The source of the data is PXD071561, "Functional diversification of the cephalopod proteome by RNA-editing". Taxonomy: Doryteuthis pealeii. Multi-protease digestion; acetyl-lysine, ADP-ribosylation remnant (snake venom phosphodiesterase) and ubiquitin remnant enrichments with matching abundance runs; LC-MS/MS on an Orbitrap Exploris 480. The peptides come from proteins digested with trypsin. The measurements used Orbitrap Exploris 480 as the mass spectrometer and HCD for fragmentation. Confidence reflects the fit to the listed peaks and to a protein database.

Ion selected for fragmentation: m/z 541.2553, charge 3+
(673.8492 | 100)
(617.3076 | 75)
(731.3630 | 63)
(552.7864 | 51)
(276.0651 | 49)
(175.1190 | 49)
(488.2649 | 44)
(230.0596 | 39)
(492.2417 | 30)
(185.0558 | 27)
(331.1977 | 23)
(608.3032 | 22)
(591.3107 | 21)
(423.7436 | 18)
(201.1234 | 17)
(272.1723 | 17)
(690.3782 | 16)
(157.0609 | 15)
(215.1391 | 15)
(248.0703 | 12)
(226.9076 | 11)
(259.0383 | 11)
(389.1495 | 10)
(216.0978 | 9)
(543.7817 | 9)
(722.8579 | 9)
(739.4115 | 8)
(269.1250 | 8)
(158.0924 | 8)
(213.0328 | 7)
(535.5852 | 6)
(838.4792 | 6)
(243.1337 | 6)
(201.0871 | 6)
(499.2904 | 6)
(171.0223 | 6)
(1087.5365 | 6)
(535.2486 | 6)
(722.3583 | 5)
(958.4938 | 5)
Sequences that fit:
* C(cam)DLEEERVVSTER - 0.99
Modifications: carbamidomethylation on C1 | Theoretical neutral mass: 1620.7413 Da | Precursor error: +1.7 ppm | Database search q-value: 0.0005 | Observed mass: 1620.744 Da
Peak labels:
- 673.85: y11 2+
- 617.31: y10 2+
- 731.36: y12 2+
- 552.79: y9 2+
- 276.07: b2
- 175.12: y1
- 488.26: y8 2+
- 492.24: y4
- 608.30: y10-H2O 2+
- 591.31: y5
- 423.74: y7 2+
- 690.38: y6
- 215.14: internal LE-CO
- 248.07: a2
- 389.15: b3
- 543.78: y9-H2O 2+
- 722.86: y12-H2O 2+ isotope
- 158.09: y1-NH3
- 535.59: precursor-H2O 3+ isotope
- 243.13: internal LE
- 1087.54: y9-NH3
- 535.25: precursor-H2O 3+
- 722.36: y12-H2O 2+
- 958.49: y8-NH3